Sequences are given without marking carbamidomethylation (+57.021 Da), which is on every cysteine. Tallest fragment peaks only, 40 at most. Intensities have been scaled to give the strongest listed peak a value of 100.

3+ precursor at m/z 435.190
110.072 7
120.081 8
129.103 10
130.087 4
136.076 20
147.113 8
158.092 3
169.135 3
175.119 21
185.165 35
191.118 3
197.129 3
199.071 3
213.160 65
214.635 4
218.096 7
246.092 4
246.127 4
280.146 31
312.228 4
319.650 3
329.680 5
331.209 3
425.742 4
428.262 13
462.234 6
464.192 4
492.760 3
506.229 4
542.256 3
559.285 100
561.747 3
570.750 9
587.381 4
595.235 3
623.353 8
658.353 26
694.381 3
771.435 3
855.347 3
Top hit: YERPYMCER
Estimated probability: 0.99
Explained intensity: 15%; Source protein: C-type mannose receptor 2 isoform X1 (LOC100537272, A0AC58IBQ2); Residues: 297-305; Protein's organism: Danio rerio; Stretches of unproven order: P4-Y5, C7-E8
Peak labels:
mz,ion
136.076,immonium Y
158.092,y1-NH3
175.119,y1
464.192,y3
506.229,y7²⁺
561.747,y8-H2O²⁺
570.750,y8²⁺
595.235,y4
855.347,y6
Further peaks fit a co-eluting peptide: VLVPATDR, 2+, precursor 435.76. Ions: b2 213.160, b3 312.228, y4 462.234, y5 559.285, y6 658.353, y7 771.435

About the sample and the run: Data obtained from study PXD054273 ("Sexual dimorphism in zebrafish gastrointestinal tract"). The sample was sourced from Danio rerio. Sample details: material: gastrointestinal tract. The digest was prepared with trypsin. Run on Q Exactive HF, fragmented with HCD.